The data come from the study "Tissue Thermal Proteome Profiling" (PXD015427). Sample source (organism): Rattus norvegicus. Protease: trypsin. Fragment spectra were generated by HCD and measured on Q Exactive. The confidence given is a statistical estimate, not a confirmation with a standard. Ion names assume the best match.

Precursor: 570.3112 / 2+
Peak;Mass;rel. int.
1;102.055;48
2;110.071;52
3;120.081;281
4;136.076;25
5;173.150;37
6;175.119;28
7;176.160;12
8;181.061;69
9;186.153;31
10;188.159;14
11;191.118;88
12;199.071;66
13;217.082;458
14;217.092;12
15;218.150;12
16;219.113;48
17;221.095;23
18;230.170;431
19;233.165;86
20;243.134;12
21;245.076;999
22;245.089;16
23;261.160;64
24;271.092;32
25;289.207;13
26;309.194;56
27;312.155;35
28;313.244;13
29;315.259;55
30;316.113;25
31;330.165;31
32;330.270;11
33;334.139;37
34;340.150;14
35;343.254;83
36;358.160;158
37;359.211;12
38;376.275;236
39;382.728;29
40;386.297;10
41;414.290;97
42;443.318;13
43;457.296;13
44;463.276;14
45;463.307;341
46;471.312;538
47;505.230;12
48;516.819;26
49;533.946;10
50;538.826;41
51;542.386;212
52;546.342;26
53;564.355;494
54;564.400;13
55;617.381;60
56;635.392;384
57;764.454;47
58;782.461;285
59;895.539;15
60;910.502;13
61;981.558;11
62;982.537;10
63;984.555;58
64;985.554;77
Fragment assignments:
| m/z | ion |
|---|---|
| 245.08 | b2 |
| 564.36 | y3 |
| 217.08 | a2 |
| 230.17 | tag ion |
| 635.39 | y4 |
| 463.31 | y2 |
| 782.46 | y5 |
| 120.08 | Imm-F |
| 376.28 | y1 |
| 358.16 | b3 |
| 191.12 | int FA-CO |
| 233.17 | int IF-CO |
| 261.16 | int IF |
| 617.38 | y4-H2O |
| 309.19 | y4-H2O++ |
| 219.11 | int FA |
| 102.06 | Imm-E |
| 764.45 | y5-H2O |
| 330.17 | a3 |
| 382.73 | y5-H2O++ |
| 546.34 | y3-H2O |
| 895.54 | y6 |
| 340.15 | b3-H2O |
| 243.13 | int EI |
| 505.23 | b4 |
Peptide call: DEIFATSK[+229.1629] (high, 99%)
PTMs: a TMT 6/10/11-plex tag on K8; Chemical formula: C48[13C]4H83N10[15N]O17; Calculated monoisotopic mass: 1138.6073 Da; Precursor mass error: +0.5 ppm; Share of listed intensity explained: 72%; Cleavages seen: 6 of 7; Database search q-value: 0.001; From protein: Myosin-11 (Fragments) (Myh11, Q63862); Protein positions: 1024-1031; Stretches of unproven order: D1-E2